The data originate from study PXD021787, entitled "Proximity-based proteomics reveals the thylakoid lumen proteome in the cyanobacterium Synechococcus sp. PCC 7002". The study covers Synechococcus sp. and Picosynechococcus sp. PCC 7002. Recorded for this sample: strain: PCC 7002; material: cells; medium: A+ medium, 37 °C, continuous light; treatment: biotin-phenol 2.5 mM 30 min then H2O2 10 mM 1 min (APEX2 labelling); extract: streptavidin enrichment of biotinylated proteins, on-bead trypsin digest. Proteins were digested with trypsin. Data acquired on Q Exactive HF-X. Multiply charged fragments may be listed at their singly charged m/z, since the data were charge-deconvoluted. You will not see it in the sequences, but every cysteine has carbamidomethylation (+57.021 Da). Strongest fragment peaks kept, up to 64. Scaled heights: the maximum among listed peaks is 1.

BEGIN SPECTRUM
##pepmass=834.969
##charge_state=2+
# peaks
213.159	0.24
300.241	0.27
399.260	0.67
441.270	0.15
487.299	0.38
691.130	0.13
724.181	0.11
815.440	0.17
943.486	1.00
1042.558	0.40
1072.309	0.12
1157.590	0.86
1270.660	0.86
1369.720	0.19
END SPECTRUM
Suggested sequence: SVIVLDVGANVDSRPK
Confidence: fairly confident, 90%
PTMs: none | Theoretical neutral mass: 1667.9206 Da | Share of listed intensity explained: 89% | Bond coverage: 7 of 15 | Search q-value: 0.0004 | Source protein: Phosphate acyltransferase (plsX, B1XPH6)
Matched peaks:
y4	487.299
y7	815.440
y9	943.486
y10	1042.558
y11	1157.590
y12	1270.660
y13	1369.720
b4	399.260
int VI	213.159
int IVLD	441.270